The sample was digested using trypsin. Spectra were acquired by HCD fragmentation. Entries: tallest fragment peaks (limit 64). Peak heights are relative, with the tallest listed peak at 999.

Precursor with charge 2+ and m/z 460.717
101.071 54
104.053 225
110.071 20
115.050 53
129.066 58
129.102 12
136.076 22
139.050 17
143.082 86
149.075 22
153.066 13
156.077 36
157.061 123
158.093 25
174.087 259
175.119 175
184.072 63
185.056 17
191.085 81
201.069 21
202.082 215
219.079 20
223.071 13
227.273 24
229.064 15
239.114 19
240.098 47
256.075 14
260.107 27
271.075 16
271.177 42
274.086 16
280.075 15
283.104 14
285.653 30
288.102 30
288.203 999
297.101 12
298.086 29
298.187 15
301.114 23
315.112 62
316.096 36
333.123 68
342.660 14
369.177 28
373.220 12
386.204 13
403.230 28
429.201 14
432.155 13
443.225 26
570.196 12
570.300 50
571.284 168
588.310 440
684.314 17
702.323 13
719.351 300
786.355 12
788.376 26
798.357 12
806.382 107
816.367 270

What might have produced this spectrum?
{"NSMQGDIR": "confident, 99%"}

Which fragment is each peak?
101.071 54 immonium Q
104.053 225 immonium M
110.071 20 unassigned
115.050 53 unassigned
129.066 58 unassigned
129.102 12 unassigned
136.076 22 unassigned
139.050 17 unassigned
143.082 86 unassigned
149.075 22 unassigned
153.066 13 unassigned
156.077 36 unassigned
157.061 123 unassigned
158.093 25 y1-NH3
174.087 259 a2
175.119 175 y1
184.072 63 b2-H2O
185.056 17 b2-NH3
191.085 81 int(SM-CO)
201.069 21 int(SM-H2O)
202.082 215 b2
219.079 20 int(SM)
223.071 13 unassigned
227.273 24 unassigned
229.064 15 unassigned
239.114 19 unassigned
240.098 47 unassigned
256.075 14 unassigned
260.107 27 int(MQ)
271.075 16 unassigned
271.177 42 y2-NH3
274.086 16 unassigned
280.075 15 unassigned
283.104 14 unassigned
285.653 30 y5-H2O^2
288.102 30 unassigned
288.203 999 y2
297.101 12 unassigned
298.086 29 unassigned
298.187 15 unassigned
301.114 23 int(QGD)
315.112 62 b3-H2O
316.096 36 b3-NH3
333.123 68 b3
342.660 14 unassigned
369.177 28 unassigned
373.220 12 unassigned
386.204 13 y3-NH3
403.230 28 y3
429.201 14 unassigned
432.155 13 int(MQGD)
443.225 26 y4-NH3
570.196 12 unassigned
570.300 50 y5-H2O
571.284 168 y5-NH3
588.310 440 y5
684.314 17 unassigned
702.323 13 y6-NH3
719.351 300 y6
786.355 12 unassigned
788.376 26 y7-H2O
798.357 12 unassigned
806.382 107 y7
816.367 270 unassigned

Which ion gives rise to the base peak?
The peak at m/z 288.203 is y2: the last 2 residues (IR), charge 1+.